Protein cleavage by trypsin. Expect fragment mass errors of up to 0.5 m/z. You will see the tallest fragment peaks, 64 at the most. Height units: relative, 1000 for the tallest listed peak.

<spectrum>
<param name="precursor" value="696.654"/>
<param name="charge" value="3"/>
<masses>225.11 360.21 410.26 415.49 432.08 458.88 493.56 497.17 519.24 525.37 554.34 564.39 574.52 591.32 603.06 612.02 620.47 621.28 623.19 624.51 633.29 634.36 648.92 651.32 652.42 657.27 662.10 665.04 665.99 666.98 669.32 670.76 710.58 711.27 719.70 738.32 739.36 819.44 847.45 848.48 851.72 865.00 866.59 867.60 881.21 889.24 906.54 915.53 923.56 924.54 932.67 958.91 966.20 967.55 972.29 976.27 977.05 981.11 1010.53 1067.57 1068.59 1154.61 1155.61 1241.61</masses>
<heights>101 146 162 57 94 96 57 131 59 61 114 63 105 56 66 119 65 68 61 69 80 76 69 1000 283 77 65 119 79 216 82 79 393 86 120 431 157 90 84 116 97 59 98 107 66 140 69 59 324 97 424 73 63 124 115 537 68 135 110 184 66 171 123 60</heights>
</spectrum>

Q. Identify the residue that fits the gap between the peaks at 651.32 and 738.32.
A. Observed 87.00, residue mass 87.03, matched to serine (S).

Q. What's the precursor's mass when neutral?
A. Neutral mass: 2086.940 Da; formula: (m/z − 1.00728) × 3.

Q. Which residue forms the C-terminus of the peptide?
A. Arginine, R.

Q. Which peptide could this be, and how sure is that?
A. HSSGRGQHSSGSGQSPGHGQR, probability 99%

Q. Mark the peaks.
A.
y3 360.21
y5 554.34
y6 651.32
y7 738.32
y8 866.59
y9 923.56
y10 1010.53
y11 1067.57
y12 1154.61
y13 1241.61
y13++ 621.28
y18++ 889.24
y19++ 932.67
y20++ 976.27
b2 225.11
b8 847.45
b13++ 612.02
b15++ 719.70
b18++ 865.00
y8-H2O 848.48
b6-H2O 564.39
b14-H2O++ 666.98
a8 819.44
b7 or b15-H2O++ 710.58
y6 isotope 652.42
y7 isotope 739.36
y9 isotope 924.54
y11 isotope 1068.59
y12 isotope 1155.61

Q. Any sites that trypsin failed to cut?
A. 1, namely after R5.

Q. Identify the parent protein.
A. Hornerin (HRNR, Q86YZ3, Homo sapiens), residues 409 to 429.